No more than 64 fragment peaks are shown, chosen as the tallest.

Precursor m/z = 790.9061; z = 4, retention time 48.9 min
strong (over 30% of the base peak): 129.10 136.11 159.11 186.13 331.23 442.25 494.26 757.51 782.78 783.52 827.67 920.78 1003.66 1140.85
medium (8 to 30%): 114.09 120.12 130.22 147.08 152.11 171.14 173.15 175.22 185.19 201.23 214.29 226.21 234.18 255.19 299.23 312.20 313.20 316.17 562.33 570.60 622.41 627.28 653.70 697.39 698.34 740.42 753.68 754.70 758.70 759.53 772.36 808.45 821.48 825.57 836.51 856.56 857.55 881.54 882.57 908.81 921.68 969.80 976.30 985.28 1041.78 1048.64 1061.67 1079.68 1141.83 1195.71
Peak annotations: 147.08 y1 +K | 234.18 y2 +S | 331.23 y3 +P | 494.26 y4 +Y | 622.41 y5 +K | 759.53 y6 +H | 697.39 y11++ | 827.67 y13++ +FL | 920.78 y14++ +W | 985.28 y15++ +E | 1041.78 y16++ +L | 1140.85 y18++ +PT | 969.80 y24+++ | 255.19 b2 +[Acetyl]-VL | 312.20 b3 +G | 881.54 b8 | 1079.68 b10 +PT | 754.70 b13++ +LEW | 129.10 y1-H2O | 1061.67 b10-H2O | 114.09 a1 | 120.12 immonium F | 136.11 immonium Y | 159.11 immonium W
Peptide candidates:
1. [Acetyl]-VLGKPQTDPTLEWFLSHC[Carbamidomethyl]HIHKYPSK	0.99
Modifications: acetylation on the N-terminus and carbamidomethylation on C18
Elemental formula: C146H218N38O39S
Share of listed intensity explained: 43%
Source protein: cAMP-activated global transcriptional regulator CRP (crp, P0ACK0)
Stretches of unproven order: V1-L2, K4-D8, P9-T10, F14-L15, S16-I20

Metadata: The sample derives from Escherichia coli. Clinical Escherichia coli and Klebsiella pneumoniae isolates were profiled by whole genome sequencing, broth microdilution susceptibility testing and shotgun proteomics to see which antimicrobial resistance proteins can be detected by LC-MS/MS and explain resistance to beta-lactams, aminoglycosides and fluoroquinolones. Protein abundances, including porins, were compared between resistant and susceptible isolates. Experimental condition: material: cell pellet; medium: Mueller-Hinton II broth; time: overnight culture. The protease here was trypsin. Spectra were recorded on Orbitrap Fusion Lumos using HCD fragmentation. The fragment scans are low resolution (about ±0.5 m/z).